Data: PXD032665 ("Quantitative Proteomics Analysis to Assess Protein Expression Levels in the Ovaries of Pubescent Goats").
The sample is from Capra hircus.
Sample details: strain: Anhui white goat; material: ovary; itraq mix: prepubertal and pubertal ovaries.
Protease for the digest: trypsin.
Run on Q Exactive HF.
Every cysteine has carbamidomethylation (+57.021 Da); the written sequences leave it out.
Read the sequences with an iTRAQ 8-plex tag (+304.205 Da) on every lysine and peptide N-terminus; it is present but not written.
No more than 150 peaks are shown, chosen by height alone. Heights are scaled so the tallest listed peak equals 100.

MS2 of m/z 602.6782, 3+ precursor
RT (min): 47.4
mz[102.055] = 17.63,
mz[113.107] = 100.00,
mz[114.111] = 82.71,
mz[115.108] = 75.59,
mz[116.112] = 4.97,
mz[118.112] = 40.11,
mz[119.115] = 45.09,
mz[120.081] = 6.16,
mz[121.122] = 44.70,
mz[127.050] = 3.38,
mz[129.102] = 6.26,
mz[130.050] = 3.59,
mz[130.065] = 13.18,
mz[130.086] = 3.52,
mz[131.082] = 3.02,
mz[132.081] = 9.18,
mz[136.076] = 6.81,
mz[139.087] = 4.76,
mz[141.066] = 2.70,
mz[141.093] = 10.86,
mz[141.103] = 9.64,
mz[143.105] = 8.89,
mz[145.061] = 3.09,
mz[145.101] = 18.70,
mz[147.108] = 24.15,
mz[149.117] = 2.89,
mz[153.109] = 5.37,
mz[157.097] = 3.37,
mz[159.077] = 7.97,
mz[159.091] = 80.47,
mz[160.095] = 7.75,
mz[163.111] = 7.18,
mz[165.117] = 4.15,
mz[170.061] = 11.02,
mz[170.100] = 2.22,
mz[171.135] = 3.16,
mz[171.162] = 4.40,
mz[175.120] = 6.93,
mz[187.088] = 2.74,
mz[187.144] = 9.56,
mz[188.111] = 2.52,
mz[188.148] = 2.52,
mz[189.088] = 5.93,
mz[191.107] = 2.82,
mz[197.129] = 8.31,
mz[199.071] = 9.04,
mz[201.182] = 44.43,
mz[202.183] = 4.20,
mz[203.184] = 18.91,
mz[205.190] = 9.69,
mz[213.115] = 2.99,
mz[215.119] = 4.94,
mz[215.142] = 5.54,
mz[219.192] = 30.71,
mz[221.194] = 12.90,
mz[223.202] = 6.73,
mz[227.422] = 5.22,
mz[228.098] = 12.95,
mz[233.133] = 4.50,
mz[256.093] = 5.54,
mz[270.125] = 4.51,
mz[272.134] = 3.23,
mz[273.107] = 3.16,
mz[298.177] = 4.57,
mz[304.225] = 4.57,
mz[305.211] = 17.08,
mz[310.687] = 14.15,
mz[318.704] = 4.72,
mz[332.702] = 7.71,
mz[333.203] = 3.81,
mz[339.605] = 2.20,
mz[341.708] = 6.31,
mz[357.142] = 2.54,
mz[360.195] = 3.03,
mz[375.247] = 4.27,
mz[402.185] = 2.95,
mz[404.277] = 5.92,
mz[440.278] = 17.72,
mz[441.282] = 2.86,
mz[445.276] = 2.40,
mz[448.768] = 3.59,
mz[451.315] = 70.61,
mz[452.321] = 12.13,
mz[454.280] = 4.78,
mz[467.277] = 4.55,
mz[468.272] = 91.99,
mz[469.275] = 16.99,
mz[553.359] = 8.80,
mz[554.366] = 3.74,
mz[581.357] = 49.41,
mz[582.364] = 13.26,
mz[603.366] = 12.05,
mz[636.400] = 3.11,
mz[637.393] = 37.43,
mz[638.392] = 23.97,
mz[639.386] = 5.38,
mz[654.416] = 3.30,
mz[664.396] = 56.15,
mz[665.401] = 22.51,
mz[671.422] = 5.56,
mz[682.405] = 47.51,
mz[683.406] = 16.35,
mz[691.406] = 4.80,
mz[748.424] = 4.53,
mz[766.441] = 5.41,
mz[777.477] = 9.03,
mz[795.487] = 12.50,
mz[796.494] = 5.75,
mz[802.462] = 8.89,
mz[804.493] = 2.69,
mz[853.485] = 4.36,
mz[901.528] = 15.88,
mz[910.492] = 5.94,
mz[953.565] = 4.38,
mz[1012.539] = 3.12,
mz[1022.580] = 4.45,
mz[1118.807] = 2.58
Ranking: {"YLTLTGSEWK": "99%"}
Modified residues: only the fixed ones
Mass error: -3.1 ppm
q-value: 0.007
Observed mass: 1805.013 Da
Termini: one end was not made by the enzyme
Identified fragments:
102.055 → imm. E
113.107 → reporter
114.111 → reporter
115.108 → reporter
116.112 → reporter
118.112 → reporter
119.115 → reporter
121.122 → reporter
127.050 → internal GS-H2O
131.082 → internal TG-CO
136.076 → imm. Y
141.066 → internal TG-H2O
145.061 → internal GS
159.077 → internal TG
159.091 → imm. W
160.095 → imm. W isotope
305.211 → intact tag
310.687 → y_2-NH3++
440.278 → a_1+
441.282 → a_1+ isotope
451.315 → y_1+
452.321 → y_1+ isotope
468.272 → b_1+
469.275 → b_1+ isotope
553.359 → a_2+
554.366 → a_2+ isotope
581.357 → b_2+
582.364 → b_2+ isotope
637.393 → y_2+
638.392 → y_2+ isotope
654.416 → a_3+
664.396 → b_3-H2O+
665.401 → b_3-H2O+ isotope
682.405 → b_3+
683.406 → b_3+ isotope
748.424 → y_3-H2O+
766.441 → y_3+
777.477 → b_4-H2O+
795.487 → b_4+
796.494 → b_4+ isotope
910.492 → y_5+
953.565 → b_6+
1022.580 → b_7-H2O+